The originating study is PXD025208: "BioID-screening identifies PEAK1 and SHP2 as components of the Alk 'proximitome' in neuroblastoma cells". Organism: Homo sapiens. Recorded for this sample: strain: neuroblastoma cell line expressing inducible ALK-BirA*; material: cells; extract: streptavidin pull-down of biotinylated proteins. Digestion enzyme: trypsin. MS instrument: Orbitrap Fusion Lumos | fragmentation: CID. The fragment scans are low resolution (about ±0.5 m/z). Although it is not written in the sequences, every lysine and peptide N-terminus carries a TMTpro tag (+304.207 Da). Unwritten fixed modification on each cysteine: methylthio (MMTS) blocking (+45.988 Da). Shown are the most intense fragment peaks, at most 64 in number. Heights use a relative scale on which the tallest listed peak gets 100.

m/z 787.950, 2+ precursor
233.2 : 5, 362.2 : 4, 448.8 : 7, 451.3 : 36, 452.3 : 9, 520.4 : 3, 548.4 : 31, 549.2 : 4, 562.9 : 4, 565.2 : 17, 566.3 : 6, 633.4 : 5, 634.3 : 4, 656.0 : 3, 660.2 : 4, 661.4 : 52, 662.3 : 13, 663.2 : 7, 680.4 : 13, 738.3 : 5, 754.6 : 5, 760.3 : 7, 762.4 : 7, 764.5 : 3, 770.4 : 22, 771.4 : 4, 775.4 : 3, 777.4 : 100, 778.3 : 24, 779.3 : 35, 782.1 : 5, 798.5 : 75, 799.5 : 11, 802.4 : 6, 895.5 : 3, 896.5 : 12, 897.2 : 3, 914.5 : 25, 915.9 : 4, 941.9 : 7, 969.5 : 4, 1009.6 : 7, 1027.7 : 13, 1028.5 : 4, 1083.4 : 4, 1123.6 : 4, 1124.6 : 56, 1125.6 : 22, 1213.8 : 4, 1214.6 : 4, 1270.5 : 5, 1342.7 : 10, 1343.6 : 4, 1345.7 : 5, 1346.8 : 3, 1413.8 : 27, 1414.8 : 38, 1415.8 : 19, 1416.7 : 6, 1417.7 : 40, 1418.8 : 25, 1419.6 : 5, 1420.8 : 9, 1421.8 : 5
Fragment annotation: y1 at 451.3; y2 at 566.3; y3 at 680.4; y4 at 777.4; y5 at 914.5; y6 at 1027.7; y7 at 1213.8; b1 at 362.2; b2 at 548.4; b3 at 661.4; b4 at 798.5; b5 at 895.5; b7 at 1124.6; y5-H2O at 896.5; a2 at 520.4; a3 at 633.4; a4 at 770.4; precursor-H2O 2+ at 779.3; y1 iso1 at 452.3; b2 iso1 at 549.2; b3 iso1 at 662.3; y4 iso1 at 778.3; b4 iso1 at 799.5; y6 iso1 at 1028.5; b7 iso1 at 1125.6
Proposed peptides:
1. GWLHPNDK (prob. 0.99)
Modified residues: only the fixed ones
Theoretical neutral mass: 1573.8862 Da
Bonds covered: 7 of 7
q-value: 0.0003
Taxon: Homo sapiens
Order not fixed by the main ion series: none